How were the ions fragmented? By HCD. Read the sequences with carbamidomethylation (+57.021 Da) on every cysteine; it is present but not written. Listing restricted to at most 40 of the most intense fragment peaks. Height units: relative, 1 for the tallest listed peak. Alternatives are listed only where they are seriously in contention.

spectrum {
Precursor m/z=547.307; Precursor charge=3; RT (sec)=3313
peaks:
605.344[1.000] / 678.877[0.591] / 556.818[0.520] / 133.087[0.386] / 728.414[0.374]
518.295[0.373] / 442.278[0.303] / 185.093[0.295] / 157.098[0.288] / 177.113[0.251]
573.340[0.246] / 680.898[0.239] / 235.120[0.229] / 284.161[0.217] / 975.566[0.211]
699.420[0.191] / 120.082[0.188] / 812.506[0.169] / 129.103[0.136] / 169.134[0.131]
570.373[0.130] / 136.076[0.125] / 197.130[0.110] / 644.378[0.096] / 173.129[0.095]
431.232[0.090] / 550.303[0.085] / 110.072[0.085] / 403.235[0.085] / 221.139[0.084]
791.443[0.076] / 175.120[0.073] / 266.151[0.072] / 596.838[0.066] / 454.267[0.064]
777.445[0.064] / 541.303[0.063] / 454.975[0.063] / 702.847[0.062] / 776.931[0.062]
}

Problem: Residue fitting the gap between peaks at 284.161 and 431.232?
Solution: Difference 147.071, in line with phenylalanine (F) (residue mass 147.068).

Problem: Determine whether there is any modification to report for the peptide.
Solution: No, nothing to report.

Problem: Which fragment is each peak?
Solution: 175.120 y1; 442.278 y4; 570.373 y5; 699.420 y6; 812.506 y7; 975.566 y8; 556.818 y9^2; 605.344 y10^2; 678.877 y11^2; 728.414 y12^2; 776.931 y13^2; 518.295 y13^3; 185.093 b2; 284.161 b3; 431.232 b4; 596.838 y10-17^2; 266.151 b3-18; 157.098 a2; 403.235 a4; 541.303 precursor-18^3; 169.134 internal-PV-28; 197.130 internal-PV; 235.120 internal-PH; 110.072 imm H; 120.082 imm F; 136.076 imm Y

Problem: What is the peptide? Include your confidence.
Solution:
1. SPVFPHYIEKPLGR (99%)